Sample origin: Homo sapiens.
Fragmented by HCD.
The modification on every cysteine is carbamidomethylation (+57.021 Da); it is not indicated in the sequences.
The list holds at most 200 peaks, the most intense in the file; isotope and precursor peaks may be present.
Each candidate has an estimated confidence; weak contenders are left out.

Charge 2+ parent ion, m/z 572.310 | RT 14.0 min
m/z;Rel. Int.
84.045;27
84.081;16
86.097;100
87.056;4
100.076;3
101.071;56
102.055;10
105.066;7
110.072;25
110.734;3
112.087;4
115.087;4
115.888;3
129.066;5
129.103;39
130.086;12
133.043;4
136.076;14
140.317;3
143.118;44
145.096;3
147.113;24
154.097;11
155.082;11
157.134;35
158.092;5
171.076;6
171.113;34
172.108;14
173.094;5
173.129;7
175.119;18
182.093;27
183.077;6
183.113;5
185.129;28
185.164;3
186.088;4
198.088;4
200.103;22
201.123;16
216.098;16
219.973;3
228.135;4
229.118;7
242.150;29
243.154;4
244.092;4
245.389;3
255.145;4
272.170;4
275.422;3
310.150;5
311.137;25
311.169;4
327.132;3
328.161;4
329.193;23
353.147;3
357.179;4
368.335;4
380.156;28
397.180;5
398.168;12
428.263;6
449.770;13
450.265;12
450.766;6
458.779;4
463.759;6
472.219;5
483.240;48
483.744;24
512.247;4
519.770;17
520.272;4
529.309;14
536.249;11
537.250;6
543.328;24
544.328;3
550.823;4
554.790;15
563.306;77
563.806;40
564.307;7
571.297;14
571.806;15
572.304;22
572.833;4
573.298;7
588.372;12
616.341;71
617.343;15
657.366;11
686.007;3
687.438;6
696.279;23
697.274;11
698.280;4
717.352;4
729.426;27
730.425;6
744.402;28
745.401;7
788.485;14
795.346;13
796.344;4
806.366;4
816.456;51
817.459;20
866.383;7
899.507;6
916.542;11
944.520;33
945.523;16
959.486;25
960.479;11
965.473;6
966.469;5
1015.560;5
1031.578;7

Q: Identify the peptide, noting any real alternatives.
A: QAQSLSTVGPR
Posterior probability: 99%

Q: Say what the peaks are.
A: imm Q-17 = 84.045; imm L/I = 86.097; a1 = 101.071; imm R-17 = 112.087; int GP = 155.082; y1-17 = 158.092; a2 = 172.108; int SL-28 = 173.129; y1 = 175.119; b2-18 = 182.093; b2-17 = 183.077; int SL-18 = 183.113; int QS-18 = 198.088; b2 = 200.103; int SL = 201.123; int QS = 216.098; y2-17 = 255.145; y2 = 272.170; b3-18 = 310.150; b3-17 = 311.137; b3 = 328.161; y3 = 329.193; b4-18 = 397.180; b4-17 = 398.168; y4 = 428.263; y9-18(2+) = 463.759; y5 = 529.309; p-18(2+) = 563.306; p-18(2+) iso1 = 563.806; p-18(2+) iso2 = 564.307; y6 = 616.341; y6 iso1 = 617.343; y7 = 729.426; y7 iso1 = 730.425; y8 = 816.456; y8 iso1 = 817.459; y9 = 944.520; y9 iso1 = 945.523; y10 = 1015.560
Probably co-isolated: LDQTVAELKK, charge 2, m/z 572.83; its peaks: y1 = 147.113; b2 = 229.118; b3 = 357.179; y5 = 588.372; y6 = 687.438; y7 = 788.485; y8 = 916.542; y9 = 1031.578